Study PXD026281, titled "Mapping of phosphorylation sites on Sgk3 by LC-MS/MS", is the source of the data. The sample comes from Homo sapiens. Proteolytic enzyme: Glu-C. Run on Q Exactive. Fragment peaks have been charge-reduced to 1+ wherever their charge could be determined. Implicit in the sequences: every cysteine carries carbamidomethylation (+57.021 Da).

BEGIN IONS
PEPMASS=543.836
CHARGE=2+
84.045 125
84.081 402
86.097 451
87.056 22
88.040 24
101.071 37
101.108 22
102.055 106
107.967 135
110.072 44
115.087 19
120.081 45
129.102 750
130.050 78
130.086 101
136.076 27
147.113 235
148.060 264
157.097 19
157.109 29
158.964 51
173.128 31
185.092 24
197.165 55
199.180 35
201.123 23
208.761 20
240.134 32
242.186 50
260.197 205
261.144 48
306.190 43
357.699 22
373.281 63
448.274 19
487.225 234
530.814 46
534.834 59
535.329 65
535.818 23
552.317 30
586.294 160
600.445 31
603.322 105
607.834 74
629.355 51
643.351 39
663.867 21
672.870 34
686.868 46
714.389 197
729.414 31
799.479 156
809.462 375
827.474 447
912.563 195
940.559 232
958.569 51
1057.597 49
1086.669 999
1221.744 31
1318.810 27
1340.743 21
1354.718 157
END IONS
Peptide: RGTGDVKLLK - 0.99
Formula: C47H87N15O14; Protein: Ran-specific GTPase-activating protein (RANBP1, P43487); Organism: Homo sapiens; Peptide ends: one end was not made by the enzyme
Ions assigned:
- 147.11: y1 +K
- 260.20: y2 +L
- 373.28: y3 +L
- 600.45: y5 +VK
- 487.23: b5
- 586.29: b6 +V
- 714.39: b7 +K
- 357.70: b7²⁺
- 827.47: b8 +L
- 940.56: b9 +L
- 129.10: y1-H2O
- 130.09: y1-NH3
- 242.19: y2-H2O
- 809.46: b8-H2O
- 799.48: a8
- 912.56: a9
- 534.83: precursor-H2O²⁺
- 1086.67: precursor
- 84.08: Imm-K-NH3
- 86.10: Imm-L/I
- 88.04: Imm-D
- 101.11: Imm-K